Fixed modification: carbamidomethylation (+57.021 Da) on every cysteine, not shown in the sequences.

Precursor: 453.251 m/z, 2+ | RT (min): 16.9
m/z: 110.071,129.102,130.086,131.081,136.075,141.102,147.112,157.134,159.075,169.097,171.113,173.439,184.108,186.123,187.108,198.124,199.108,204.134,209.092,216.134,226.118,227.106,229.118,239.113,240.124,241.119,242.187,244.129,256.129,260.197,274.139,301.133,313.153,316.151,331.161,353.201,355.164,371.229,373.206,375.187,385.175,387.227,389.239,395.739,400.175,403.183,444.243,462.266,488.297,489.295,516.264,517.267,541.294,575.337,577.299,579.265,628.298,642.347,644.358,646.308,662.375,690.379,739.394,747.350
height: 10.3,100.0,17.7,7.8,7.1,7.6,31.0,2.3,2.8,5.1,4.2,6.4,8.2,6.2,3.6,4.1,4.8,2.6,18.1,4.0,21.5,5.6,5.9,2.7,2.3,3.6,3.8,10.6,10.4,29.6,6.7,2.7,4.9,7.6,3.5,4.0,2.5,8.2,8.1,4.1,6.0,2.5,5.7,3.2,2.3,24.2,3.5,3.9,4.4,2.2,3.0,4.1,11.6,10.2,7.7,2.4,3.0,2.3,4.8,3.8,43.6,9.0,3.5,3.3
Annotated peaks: 147.112 is y1 | 260.197 is y2 | 389.239 is y3 | 575.337 is y5 | 662.375 is y6 | 395.739 is y7^2 | 244.129 is b2 | 331.161 is b3 | 517.267 is b5 | 646.308 is b6 | 129.102 is y1-H2O | 130.086 is y1-NH3 | 242.187 is y2-H2O | 371.229 is y3-H2O | 644.358 is y6-H2O | 387.227 is y7-NH3^2 | 226.118 is b2-H2O | 227.106 is b2-NH3 | 313.153 is b3-H2O | 628.298 is b6-H2O | 216.134 is a2 | 444.243 is precursor-H2O^2 | 256.129 is internal SSV-H2O | 274.139 is internal SSV | 316.151 is internal SVE | 403.183 is internal SSVE
Candidate peptides:
#1 DKSSVEIK [very high]
Chemical formula: C38H68N10O15
Theoretical neutral mass: 904.4866 Da
Matched intensity: 65%
Cleavages seen: 6 of 7
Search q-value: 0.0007
Organism: Fusobacterium nucleatum
Neutral mass: 904.487 Da

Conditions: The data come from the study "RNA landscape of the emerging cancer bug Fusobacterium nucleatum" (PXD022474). The sample was sourced from Fusobacterium nucleatum subsp. nucleatum ATCC 23726. Conditions of this sample: strain: ATCC 23726. Proteins were digested with trypsin. Data were collected with HCD fragmentation on Orbitrap Fusion.